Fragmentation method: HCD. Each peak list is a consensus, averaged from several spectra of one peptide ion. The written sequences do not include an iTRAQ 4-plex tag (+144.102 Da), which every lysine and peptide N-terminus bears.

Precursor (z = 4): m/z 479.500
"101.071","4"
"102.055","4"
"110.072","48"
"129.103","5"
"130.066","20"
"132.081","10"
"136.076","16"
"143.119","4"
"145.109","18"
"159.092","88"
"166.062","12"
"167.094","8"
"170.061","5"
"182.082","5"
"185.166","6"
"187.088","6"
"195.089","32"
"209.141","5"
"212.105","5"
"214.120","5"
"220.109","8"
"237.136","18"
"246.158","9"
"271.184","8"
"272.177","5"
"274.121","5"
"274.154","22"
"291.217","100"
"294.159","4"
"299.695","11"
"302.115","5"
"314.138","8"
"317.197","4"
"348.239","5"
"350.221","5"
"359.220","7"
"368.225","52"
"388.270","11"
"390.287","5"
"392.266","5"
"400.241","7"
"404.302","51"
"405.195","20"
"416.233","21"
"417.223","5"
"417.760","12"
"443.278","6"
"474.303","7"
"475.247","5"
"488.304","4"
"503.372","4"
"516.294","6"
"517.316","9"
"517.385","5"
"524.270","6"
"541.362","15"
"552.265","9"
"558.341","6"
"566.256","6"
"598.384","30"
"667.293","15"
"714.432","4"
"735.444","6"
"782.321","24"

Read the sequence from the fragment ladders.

The precursor at m/z 479.500 with charge 4+ has a neutral mass of 1913.971 Da.

From the C-terminus, the y series, with water plus one proton (19.018) as its origin:
y1 291.217: +272.199 = K(+144.10)
y2 404.302: +113.085 = L/I
y3 541.362: +137.060 = H
y4 598.384: +57.022 = G
y5 735.444: +137.060 = H
The gap from the last y ion to the whole peptide (MH+) is 1179.53, which corresponds to a gap, left open

b series, read from the N-terminus, beginning at a proton (1.007):
b1 274.154: +273.147 = E with the terminal +144.10
b2 405.195: +131.041 = M
b3 552.265: +147.070 = F
b4 667.293: +115.028 = D
b5 782.321: +115.028 = D

Given the precursor mass, the b ion at 782.321 and the y ion at 735.444 break bonds that are 398.22 apart: a gap, left open

That gives EMFDD{398.22}HGHLK; these steps do not settle the rest. Each L may be isoleucine.

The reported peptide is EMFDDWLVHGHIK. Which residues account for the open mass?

398.22: WLV, 398.232 by calculation
Total: 1913.970 Da calculated, 1913.971 Da from the precursor.

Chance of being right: 99%
Labelled peaks:
* 102.055 = immonium E
* 110.072 = immonium H
* 145.109 = cleaved tag
* 159.092 = immonium W
* 167.094 = HG-CO internal
* 195.089 = HG internal
* 209.141 = VH-CO internal
* 237.136 = VH internal
* 246.158 = a1
* 271.184 = y3++
* 274.121 = DW-CO internal
* 274.154 = b1
* 291.217 = y1
* 294.159 = VHG internal
* 299.695 = y4++
* 302.115 = DW internal
* 350.221 = LVH internal
* 368.225 = y5++
* 404.302 = y2
* 405.195 = b2
* 417.760 = y6++
* 474.303 = y7++
* 475.247 = precursor-NH3++++
* 524.270 = a3
* 541.362 = y3
* 552.265 = b3
* 598.384 = y4
* 667.293 = b4
* 735.444 = y5
* 782.321 = b5